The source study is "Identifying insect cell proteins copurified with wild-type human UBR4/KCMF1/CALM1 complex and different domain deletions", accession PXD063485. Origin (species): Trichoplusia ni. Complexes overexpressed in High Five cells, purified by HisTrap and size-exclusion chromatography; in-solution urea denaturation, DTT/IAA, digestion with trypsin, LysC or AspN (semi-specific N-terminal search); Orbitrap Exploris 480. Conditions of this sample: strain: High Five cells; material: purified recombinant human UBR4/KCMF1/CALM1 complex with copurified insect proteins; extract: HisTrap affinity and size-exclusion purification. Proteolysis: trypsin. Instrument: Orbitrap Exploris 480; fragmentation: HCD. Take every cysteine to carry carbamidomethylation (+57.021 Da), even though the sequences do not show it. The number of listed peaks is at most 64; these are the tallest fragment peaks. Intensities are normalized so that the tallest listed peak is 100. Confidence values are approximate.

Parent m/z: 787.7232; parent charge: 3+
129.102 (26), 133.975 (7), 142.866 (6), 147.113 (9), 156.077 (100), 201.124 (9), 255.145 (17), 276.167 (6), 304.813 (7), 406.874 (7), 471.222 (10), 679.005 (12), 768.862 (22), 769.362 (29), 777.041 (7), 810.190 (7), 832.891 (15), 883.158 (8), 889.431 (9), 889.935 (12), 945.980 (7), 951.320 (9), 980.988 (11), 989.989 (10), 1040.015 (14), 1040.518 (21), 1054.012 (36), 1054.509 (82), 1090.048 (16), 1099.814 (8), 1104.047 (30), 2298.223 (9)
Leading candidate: TRDNEELMRLYDQLISEVH
Est. probability: 90%
Lower-ranked matches: none close
Mods: none
Theoretical neutral mass: 2360.1431 Da
Error: +2.0 ppm
Peak identities: 156.077 [y1], 255.145 [y2], 471.222 [y4], 768.862 [b12++], 769.362 [b12++ isotope], 832.891 [b13++], 889.431 [b14++], 889.935 [b14++ isotope], 945.980 [b15++], 980.988 [b16-NH3++], 1054.012 [b17++], 1054.509 [b17++ isotope]